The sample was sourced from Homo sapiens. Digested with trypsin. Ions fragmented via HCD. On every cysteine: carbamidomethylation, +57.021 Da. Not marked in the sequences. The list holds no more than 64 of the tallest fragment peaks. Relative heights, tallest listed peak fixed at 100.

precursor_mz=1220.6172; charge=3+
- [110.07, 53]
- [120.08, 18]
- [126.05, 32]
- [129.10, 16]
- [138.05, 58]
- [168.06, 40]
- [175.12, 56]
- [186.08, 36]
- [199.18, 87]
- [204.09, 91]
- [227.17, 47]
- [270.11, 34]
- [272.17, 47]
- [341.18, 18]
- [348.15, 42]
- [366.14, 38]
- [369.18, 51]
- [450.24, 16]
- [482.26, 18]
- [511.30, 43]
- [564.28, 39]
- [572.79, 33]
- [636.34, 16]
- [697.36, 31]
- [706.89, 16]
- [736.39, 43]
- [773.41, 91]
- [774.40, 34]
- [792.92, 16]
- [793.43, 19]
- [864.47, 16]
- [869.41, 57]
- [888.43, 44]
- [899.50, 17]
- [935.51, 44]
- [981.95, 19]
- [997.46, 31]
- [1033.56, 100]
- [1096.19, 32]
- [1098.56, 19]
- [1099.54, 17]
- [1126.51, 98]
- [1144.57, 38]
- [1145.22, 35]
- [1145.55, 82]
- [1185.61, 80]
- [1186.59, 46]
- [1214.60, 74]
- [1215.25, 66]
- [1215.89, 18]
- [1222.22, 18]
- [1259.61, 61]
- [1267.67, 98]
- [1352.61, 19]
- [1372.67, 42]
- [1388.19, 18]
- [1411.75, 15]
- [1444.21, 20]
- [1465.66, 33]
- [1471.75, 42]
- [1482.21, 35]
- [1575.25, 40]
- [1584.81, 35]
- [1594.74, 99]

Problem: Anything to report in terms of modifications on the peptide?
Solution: No, nothing to report.

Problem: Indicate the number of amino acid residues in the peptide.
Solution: Number of residues: 32.

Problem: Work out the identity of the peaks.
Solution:
175.12: y1
450.24: y3
636.34: y5
773.41: y6
888.43: y7
1144.57: y9
572.79: y9^2+
1259.61: y10
1372.67: y11
1471.75: y12
736.39: y12^2+
792.92: y13^2+
1033.56: y18^2+
1267.67: y22^2+
1575.25: y28^2+
1145.22: y30^3+
227.17: b2
511.30: b4
697.36: b6
869.41: b8
997.46: b9
1126.51: b10
1352.61: b12
1594.74: b14
981.95: b18^2+
1444.21: b26^2+
564.28: y9-17^2+
199.18: a2
1214.60: precursor-18^3+
270.11: PGD internal
369.18: PGDV internal
482.26: PGDVI internal
110.07: H immonium
120.08: F immonium
793.43: y13^2+ isotope
1145.55: y30^3+ isotope

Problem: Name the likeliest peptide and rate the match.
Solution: ILFHGEGDQEPELEPGDVIIVLDQKDHSVFQR
Estimated confidence: very strong